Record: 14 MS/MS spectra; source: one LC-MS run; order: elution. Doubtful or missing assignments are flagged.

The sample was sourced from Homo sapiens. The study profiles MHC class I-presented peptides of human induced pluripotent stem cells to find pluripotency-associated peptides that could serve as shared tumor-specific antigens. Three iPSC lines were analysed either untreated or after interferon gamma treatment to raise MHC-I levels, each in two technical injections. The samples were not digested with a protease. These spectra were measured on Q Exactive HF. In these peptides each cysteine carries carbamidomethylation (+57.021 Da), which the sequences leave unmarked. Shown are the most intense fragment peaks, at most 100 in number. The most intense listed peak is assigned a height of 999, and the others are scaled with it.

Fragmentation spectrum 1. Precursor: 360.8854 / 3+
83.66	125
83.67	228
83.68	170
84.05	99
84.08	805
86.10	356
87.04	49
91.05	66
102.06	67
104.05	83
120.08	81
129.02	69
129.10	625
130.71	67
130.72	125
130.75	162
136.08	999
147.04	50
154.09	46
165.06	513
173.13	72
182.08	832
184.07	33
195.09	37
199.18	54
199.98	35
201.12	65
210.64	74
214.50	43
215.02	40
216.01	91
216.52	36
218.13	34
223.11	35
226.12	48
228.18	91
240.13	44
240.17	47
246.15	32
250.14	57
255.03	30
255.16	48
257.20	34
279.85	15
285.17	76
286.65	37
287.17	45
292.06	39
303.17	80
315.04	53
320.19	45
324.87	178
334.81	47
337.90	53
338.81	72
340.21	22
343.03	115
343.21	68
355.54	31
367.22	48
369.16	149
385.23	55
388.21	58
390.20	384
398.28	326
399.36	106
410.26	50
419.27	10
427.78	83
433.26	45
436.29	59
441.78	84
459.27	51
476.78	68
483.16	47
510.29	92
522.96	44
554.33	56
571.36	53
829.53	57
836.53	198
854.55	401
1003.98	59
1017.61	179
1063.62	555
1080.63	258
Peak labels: 182.08 [y1 +Y], 510.29 [y4 +KSL], 476.78 [y8^2], 257.20 [b2 +KK], 129.10 [b2^2], 571.36 [b5 +SVQ], 240.17 [b2-NH3], 554.33 [b5-NH3], 385.23 [b7-NH3^2], 441.78 [b8-NH3^2], 84.05 [Imm-Q-NH3], 84.08 [Imm-K-NH3], 86.10 [Imm-L/I], 136.08 [Imm-Y]
Leading candidate: KKSVQKSLY, probability 0.98
Error: +0.4 ppm

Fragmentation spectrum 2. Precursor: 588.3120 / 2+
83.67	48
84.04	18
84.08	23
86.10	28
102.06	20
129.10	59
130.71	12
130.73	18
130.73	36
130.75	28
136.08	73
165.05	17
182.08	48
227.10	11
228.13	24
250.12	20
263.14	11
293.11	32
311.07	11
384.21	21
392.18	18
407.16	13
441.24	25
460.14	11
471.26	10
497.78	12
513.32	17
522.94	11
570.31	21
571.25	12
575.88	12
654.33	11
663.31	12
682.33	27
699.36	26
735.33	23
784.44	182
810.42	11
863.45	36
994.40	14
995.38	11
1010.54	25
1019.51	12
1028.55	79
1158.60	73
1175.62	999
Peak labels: 392.18 [y3 +PEF], 663.31 [y5 +RD], 1019.51 [y8 +LKD], 513.32 [b4], 784.44 [b6 +RD], 1010.54 [b8 +PE], 384.21 [b6-NH3^2], 1175.62 [p], 84.04 [Imm-E-H2O], 84.08 [Imm-K-NH3], 86.10 [Imm-L/I], 102.06 [Imm-E]
Leading candidate: RLKDRDPEF, probability 0.90
Error: -0.0 ppm

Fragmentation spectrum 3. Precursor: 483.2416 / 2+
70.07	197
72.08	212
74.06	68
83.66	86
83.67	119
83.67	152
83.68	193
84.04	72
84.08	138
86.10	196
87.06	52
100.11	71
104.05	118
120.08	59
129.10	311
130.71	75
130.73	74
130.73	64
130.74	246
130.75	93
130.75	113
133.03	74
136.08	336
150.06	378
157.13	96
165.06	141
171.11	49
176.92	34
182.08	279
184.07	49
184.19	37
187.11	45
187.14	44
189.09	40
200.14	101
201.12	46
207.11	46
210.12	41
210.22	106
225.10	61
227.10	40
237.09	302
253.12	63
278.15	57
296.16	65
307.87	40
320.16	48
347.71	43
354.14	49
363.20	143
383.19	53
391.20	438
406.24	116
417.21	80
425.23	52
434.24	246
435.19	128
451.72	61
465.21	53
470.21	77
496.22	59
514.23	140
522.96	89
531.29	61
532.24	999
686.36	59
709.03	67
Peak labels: 150.06 [y1 +M], 237.09 [y2 +S], 435.19 [y4 +PT], 532.24 [y5 +P], 200.14 [b2 +AK], 434.24 [b4 +AY], 531.29 [b5 +P], 514.23 [y5-H2O], 417.21 [b4-NH3], 406.24 [a4], 278.15 [internal-PPT-H2O], 296.16 [internal-PPT], 363.20 [internal-KAY], 383.19 [internal-PPTS], 70.07 [Imm-P], 74.06 [Imm-T], 84.08 [Imm-K-NH3], 104.05 [Imm-M], 136.08 [Imm-Y]
Leading candidate: AKAYPPTSM, probability 0.98
Error: -0.2 ppm

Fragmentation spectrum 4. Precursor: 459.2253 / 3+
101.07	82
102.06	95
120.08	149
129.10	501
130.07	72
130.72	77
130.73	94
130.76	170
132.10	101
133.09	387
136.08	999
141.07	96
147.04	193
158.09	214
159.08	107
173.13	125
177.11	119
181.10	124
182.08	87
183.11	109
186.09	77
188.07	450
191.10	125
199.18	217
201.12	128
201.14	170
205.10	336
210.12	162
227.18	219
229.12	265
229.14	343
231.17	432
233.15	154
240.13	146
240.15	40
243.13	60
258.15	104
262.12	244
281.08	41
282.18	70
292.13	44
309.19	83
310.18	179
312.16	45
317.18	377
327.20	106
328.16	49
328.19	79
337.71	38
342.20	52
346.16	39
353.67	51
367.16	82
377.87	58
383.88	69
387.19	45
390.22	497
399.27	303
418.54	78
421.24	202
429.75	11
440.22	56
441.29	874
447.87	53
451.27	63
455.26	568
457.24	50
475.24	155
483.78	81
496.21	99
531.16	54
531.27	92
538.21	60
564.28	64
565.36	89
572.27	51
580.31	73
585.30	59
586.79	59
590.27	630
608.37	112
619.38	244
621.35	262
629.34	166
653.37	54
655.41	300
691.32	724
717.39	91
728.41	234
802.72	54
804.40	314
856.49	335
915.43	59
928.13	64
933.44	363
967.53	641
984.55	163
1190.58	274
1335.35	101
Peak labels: 205.10 [y1 +W], 475.24 [y3 +RN], 590.27 [y4 +D], 691.32 [y5 +T], 346.16 [y5^2], 804.40 [y6 +L], 933.44 [y7 +E], 531.27 [y8^2 +K], 1190.58 [y9 +E], 186.09 [b2 +NA], 572.27 [b5 +EKE], 915.43 [y7-H2O], 586.79 [y9-H2O^2], 158.09 [a2], 102.06 [Imm-E]
Leading candidate: NAEKELTDRNW, probability 0.99
Error: +0.9 ppm

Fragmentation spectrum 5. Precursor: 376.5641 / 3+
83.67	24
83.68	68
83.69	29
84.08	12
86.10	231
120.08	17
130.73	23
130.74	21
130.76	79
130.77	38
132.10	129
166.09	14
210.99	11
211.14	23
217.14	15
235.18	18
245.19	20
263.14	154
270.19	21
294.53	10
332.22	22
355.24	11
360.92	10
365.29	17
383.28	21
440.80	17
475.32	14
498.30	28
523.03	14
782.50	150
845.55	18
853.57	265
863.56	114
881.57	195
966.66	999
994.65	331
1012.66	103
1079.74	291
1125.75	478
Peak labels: none
Leading candidate: unidentified

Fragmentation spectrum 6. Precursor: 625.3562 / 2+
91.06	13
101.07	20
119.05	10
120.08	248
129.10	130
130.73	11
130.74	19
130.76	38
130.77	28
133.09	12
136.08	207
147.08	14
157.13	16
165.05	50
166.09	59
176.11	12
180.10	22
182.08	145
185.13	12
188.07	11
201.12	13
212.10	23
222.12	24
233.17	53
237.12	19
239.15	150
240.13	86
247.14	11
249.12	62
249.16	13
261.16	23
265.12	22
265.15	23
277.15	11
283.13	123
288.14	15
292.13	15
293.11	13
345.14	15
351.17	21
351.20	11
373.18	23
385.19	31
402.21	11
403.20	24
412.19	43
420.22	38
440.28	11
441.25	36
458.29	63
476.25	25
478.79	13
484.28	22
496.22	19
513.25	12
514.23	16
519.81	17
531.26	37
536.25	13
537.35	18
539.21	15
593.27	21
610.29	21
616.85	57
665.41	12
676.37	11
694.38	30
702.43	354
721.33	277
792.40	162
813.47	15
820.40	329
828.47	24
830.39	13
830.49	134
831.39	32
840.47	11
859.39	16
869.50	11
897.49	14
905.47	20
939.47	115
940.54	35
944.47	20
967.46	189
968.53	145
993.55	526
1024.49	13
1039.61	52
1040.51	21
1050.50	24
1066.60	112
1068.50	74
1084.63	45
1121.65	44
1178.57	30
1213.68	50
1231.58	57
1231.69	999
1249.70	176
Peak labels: 166.09 [y1 +F], 265.15 [y2 +V], 702.43 [y6], 830.49 [y7 +Q], 993.55 [y8 +Y], 1121.65 [y9 +K], 420.22 [b3 +QKY], 1084.63 [b9], 247.14 [y2-H2O], 813.47 [y7-NH3], 239.15 [b2-H2O], 240.13 [b2-NH3], 402.21 [b3-H2O], 403.20 [b3-NH3], 531.26 [b4-NH3], 897.49 [b7-NH3], 968.53 [b8-NH3], 484.28 [b8-H2O^2], 101.07 [a1], 1249.70 [p], 537.35 [internal-PRIAV], 120.08 [Imm-F], 136.08 [Imm-Y]
Leading candidate: QKYQPRIAVF, probability 0.99
Error: -0.0 ppm
Likely also present: RTDYGQVFTY (2+, m/z 625.30): 182.08 [y1], 283.13 [y2], 373.18 [b3], 536.25 [b4], 593.27 [b5], 721.33 [b6], 820.40 [b7], 967.46 [b8], 1068.50 [b9]

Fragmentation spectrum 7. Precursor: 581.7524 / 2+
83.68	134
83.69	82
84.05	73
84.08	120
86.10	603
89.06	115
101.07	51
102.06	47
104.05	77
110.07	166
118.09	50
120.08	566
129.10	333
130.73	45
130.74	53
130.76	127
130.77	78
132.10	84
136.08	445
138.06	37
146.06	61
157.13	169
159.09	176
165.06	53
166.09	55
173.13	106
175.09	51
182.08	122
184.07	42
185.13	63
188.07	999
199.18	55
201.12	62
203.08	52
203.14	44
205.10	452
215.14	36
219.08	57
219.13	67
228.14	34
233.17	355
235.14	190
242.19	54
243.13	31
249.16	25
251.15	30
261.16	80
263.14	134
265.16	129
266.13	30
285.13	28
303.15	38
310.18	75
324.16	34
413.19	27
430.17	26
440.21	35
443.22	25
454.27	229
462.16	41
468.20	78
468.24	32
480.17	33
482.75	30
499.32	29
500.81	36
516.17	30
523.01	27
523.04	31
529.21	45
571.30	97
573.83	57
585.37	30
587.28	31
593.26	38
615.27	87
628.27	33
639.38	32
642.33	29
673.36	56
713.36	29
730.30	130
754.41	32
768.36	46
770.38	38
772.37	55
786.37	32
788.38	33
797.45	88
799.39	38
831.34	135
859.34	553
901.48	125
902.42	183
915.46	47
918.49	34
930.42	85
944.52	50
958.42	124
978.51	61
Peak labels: 205.10 [y1 +W], 203.08 [b2 +MA], 468.20 [b4 +QH], 615.27 [b5 +F], 730.30 [b6 +D], 859.34 [b7 +E], 430.17 [b7^2], 958.42 [b8 +V], 175.09 [a2], 303.15 [a3], 440.21 [a4], 587.28 [a5], 831.34 [a7], 930.42 [a8], 413.19 [internal-QHF], 529.21 [internal-HFDE], 84.05 [Imm-E-H2O], 101.07 [Imm-Q], 102.06 [Imm-E], 104.05 [Imm-M], 110.07 [Imm-H], 120.08 [Imm-F], 159.09 [Imm-W]
Leading candidate: MAQHFDEVW, probability 0.99
Error: -0.9 ppm

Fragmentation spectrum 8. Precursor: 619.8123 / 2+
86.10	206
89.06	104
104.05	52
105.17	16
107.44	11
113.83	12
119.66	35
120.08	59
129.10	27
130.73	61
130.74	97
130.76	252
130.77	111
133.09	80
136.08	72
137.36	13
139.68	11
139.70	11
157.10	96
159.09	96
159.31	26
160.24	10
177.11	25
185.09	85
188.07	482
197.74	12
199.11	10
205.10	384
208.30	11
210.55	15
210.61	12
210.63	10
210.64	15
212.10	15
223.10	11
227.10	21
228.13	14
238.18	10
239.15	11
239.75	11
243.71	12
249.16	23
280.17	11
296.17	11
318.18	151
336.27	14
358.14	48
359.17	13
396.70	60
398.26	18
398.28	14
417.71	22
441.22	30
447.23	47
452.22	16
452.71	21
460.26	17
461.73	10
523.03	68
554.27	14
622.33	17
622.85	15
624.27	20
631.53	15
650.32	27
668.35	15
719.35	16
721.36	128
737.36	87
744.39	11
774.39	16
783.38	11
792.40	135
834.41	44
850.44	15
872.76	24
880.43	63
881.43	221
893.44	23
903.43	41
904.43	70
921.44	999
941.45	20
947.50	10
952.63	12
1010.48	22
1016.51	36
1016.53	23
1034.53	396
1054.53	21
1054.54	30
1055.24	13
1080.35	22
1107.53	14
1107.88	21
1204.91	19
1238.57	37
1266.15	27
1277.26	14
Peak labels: 205.10 [y1 +W], 318.18 [y2 +L], 447.23 [y3 +E], 941.45 [y8], 1054.53 [y9 +L], 185.09 [b2 +SP], 650.32 [b6], 721.36 [b7 +A], 792.40 [b8 +A], 396.70 [b8^2], 921.44 [b9 +E], 1034.53 [b10 +L], 280.17 [b3-H2O], 774.39 [b8-H2O], 903.43 [b9-H2O], 904.43 [b9-NH3], 452.22 [b9-H2O^2], 452.71 [b9-NH3^2], 1016.51 [b10-H2O], 157.10 [a2], 622.33 [a6], 228.13 [internal-LN], 86.10 [Imm-L/I], 159.09 [Imm-W]
Leading candidate: SPLNTHAAELW, probability 0.99
Error: +0.7 ppm

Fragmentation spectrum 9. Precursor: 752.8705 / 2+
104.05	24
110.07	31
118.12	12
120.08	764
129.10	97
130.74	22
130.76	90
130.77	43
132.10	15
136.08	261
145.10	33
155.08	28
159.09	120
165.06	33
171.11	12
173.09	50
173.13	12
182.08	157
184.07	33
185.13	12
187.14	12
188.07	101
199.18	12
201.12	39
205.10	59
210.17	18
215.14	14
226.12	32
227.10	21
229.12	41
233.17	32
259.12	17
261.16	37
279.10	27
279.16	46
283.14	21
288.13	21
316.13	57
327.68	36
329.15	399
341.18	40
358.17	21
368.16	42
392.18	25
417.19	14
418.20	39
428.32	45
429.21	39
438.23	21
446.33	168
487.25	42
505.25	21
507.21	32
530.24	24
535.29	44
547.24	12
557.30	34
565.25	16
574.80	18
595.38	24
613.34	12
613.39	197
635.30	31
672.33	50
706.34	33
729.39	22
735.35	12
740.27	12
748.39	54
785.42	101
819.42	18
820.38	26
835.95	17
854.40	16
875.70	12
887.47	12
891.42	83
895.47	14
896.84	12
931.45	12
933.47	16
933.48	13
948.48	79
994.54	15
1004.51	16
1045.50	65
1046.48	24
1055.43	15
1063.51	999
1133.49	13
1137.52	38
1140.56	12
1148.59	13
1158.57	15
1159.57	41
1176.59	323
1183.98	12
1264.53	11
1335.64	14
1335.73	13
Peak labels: 182.08 [y1 +Y], 329.15 [y2 +F], 173.09 [b2 +AT], 358.17 [b4 +AN], 429.21 [b5 +A], 557.30 [b6 +K], 279.16 [b6^2], 672.33 [b7 +D], 785.42 [b8 +L], 948.48 [b9 +Y], 1063.51 [b10 +D], 1176.59 [b11 +I], 155.08 [b2-H2O], 226.12 [b3-H2O], 931.45 [b9-NH3], 1045.50 [b10-H2O], 1046.48 [b10-NH3], 1158.57 [b11-H2O], 1159.57 [b11-NH3], 145.10 [a2], 1148.59 [a11], 201.12 [internal-DL-CO], 229.12 [internal-DL], 233.17 [internal-IF-CO], 261.16 [internal-IF], 279.10 [internal-YD], 392.18 [internal-DLY], 507.21 [internal-DLYD], 120.08 [Imm-F], 136.08 [Imm-Y]
Leading candidate: ATANAKDLYDIFY, probability 0.99
Error: +1.3 ppm

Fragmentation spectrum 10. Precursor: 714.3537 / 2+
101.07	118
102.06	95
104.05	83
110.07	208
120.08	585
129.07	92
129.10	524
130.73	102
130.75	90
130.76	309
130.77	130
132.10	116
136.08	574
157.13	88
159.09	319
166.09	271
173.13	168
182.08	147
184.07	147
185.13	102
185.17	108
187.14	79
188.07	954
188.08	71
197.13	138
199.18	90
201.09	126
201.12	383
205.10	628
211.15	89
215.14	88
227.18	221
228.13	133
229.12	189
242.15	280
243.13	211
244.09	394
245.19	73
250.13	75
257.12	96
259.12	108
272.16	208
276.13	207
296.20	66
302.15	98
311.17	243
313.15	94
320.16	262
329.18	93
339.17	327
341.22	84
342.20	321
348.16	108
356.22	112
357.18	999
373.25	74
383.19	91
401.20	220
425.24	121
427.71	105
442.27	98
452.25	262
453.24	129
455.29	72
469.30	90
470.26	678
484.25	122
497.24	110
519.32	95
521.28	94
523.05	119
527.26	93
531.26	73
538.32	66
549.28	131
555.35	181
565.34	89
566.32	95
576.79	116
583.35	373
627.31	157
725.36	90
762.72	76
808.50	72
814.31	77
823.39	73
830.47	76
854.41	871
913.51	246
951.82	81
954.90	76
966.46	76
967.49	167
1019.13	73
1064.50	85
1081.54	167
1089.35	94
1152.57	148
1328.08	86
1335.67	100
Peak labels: 205.10 [y1 +W], 276.13 [y2 +A], 197.13 [b2 +VP], 296.20 [b3 +V], 425.24 [b4 +E], 725.36 [b6 +WN], 854.41 [b7 +E], 967.49 [b8 +I], 1081.54 [b9 +N], 1152.57 [b10 +A], 1064.50 [b9-NH3], 102.06 [Imm-E], 159.09 [Imm-W]
Leading candidate: VPVEWNEINAAW, probability 0.99
Error: +3.3 ppm

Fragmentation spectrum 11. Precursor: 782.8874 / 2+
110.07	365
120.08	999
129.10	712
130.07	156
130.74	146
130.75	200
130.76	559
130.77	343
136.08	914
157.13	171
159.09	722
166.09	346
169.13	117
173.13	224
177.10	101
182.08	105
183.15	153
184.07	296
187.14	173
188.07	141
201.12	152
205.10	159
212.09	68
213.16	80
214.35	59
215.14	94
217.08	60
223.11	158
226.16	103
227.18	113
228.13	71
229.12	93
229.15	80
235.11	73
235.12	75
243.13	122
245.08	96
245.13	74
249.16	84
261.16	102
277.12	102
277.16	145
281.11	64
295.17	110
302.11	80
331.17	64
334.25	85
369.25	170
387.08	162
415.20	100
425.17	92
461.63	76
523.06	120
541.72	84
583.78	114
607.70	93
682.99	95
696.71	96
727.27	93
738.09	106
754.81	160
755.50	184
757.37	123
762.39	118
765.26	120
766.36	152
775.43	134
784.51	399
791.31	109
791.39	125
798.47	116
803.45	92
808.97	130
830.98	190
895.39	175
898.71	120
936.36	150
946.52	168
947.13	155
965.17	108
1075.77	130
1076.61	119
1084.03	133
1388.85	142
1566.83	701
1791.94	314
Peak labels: none
Leading candidate: unidentified

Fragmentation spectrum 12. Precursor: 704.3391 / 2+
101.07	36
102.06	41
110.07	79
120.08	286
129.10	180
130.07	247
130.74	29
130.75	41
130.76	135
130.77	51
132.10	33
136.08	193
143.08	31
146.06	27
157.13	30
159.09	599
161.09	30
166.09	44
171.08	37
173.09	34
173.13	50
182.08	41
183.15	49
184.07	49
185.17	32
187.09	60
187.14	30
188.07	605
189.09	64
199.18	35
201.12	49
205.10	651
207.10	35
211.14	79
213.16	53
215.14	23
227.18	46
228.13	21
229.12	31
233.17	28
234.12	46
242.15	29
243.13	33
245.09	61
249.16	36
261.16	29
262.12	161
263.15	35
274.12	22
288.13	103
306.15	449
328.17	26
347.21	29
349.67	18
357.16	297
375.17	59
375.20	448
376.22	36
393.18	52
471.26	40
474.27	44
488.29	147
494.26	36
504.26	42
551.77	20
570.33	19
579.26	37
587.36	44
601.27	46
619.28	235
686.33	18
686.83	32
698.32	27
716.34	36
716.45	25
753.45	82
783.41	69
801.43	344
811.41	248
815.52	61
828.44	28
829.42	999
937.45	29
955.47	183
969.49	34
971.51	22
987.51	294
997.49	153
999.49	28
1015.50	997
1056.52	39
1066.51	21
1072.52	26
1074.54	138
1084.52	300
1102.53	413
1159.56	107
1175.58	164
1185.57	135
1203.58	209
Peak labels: 205.10 [y1 +W], 306.15 [y2 +T], 393.18 [y3 +S], 579.26 [y4 +W], 504.26 [b4], 619.28 [b5 +D], 716.34 [b6 +P], 829.42 [b7 +I], 1015.50 [b8 +W], 1102.53 [b9 +S], 551.77 [b9^2], 1203.58 [b10 +T], 187.09 [y1-H2O], 288.13 [y2-H2O], 375.17 [y3-H2O], 601.27 [b5-H2O], 698.32 [b6-H2O], 349.67 [b6-H2O^2], 811.41 [b7-H2O], 997.49 [b8-H2O], 1084.52 [b9-H2O], 1185.57 [b10-H2O], 102.06 [a1], 173.09 [a2], 801.43 [a7], 987.51 [a8], 1074.54 [a9], 1175.58 [a10], 161.09 [internal-ST-CO], 171.08 [internal-ST-H2O], 183.15 [internal-PI-CO], 189.09 [internal-ST], 211.14 [internal-PI], 274.12 [internal-WS], 120.08 [Imm-F], 159.09 [Imm-W]
Leading candidate: EAFRDPIWSTW, probability 0.99
Error: +1.2 ppm

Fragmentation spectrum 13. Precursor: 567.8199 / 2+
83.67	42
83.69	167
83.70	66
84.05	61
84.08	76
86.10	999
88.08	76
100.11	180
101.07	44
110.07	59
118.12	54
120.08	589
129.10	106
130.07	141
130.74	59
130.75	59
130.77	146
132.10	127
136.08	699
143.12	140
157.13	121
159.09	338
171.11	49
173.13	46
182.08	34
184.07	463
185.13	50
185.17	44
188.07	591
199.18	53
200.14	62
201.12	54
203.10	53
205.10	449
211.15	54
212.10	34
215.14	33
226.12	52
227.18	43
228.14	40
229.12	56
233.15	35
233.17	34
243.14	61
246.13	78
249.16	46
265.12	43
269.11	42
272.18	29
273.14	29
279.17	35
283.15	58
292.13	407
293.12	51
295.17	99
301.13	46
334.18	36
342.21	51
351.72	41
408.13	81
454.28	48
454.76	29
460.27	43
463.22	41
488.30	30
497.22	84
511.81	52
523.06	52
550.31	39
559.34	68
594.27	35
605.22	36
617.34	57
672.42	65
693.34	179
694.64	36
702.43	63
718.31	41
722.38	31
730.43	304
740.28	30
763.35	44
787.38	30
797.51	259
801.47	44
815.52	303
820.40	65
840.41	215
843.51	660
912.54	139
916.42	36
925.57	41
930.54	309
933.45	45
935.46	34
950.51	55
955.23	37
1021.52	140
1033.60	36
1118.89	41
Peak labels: 205.10 [y1 +W], 292.13 [y2 +S], 950.51 [y7], 185.13 [b2 +AL], 488.30 [b4 +FR], 617.34 [b5 +E], 730.43 [b6 +L], 843.51 [b7 +I], 930.54 [b8 +S], 912.54 [b8-H2O], 157.13 [a2], 702.43 [a6], 815.52 [a7], 84.05 [Imm-E-H2O], 86.10 [Imm-L/I], 120.08 [Imm-F], 159.09 [Imm-W]
Leading candidate: ALFRELISW, probability 0.99
Error: +1.7 ppm

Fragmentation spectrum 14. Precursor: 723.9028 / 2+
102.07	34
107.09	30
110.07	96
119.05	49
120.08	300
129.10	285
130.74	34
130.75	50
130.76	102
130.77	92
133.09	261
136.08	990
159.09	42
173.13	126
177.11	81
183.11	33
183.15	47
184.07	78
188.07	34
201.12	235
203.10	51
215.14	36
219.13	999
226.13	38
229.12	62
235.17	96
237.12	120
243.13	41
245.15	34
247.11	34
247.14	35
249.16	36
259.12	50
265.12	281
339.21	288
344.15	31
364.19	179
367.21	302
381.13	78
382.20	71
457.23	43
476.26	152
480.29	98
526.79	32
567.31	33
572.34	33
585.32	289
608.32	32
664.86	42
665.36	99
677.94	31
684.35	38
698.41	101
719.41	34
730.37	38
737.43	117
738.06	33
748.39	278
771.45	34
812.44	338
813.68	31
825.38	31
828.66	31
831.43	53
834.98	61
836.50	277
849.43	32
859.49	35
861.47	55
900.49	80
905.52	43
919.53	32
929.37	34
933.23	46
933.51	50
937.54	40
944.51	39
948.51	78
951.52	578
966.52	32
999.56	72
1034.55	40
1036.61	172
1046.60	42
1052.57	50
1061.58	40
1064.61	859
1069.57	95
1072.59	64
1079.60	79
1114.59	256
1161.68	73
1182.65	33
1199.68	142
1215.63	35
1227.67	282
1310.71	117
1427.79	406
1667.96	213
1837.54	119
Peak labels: none
Leading candidate: not identified